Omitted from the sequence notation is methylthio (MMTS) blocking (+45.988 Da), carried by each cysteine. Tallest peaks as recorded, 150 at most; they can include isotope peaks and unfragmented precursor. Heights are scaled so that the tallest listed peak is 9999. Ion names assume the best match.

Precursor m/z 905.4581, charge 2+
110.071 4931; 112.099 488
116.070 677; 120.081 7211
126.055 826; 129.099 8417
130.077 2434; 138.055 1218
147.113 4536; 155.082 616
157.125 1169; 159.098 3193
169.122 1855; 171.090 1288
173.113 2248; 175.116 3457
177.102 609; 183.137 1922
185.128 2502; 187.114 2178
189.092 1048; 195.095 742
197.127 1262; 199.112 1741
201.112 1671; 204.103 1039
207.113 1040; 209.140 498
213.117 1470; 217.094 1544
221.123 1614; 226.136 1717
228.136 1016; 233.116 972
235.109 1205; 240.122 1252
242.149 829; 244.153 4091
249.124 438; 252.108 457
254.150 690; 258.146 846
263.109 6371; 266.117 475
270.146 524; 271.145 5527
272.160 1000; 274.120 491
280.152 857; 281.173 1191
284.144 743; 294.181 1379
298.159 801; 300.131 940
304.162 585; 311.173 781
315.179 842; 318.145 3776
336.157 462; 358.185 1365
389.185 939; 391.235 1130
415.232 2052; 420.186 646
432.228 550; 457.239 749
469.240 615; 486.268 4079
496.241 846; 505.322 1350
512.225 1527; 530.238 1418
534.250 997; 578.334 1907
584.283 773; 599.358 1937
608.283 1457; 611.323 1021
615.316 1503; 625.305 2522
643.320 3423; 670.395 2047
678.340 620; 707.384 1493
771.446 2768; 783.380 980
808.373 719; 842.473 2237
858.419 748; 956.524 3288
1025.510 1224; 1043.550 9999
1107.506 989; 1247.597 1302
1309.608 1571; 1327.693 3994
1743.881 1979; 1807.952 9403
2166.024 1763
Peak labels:
1043.55 y11
120.08 imm F
147.11 y1
486.27 y5
1327.69 y14
318.15 b3-H2O
956.52 y10
771.45 y8
842.47 y9
415.23 y4
670.40 y7
599.36 y6
217.09 b2-H2O
235.11 b2
207.11 a2
242.15 internal IAG
420.19 internal TFGN
469.24 y5-NH3
432.23 internal FGNL
336.16 b3
Best candidate: FSTFGNLSNATAIAGNPK
Estimated confidence: almost certain, 99%
Modifications: none
Calculated mass: 1808.9057 Da
Precursor mass error: -2.2 ppm
Share of listed intensity explained: 30%
Bonds covered: 12 of 17
Precursor neutral mass: 1808.902 Da
Termini: one end was not made by the enzyme

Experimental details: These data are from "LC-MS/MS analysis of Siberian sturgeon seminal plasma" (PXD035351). Taxonomy: Acipenser baerii. Sample conditions: material: seminal plasma; treatment: LH-RH injection. Peptides were generated by digestion with trypsin. The measurements were made on Orbitrap Exploris 480.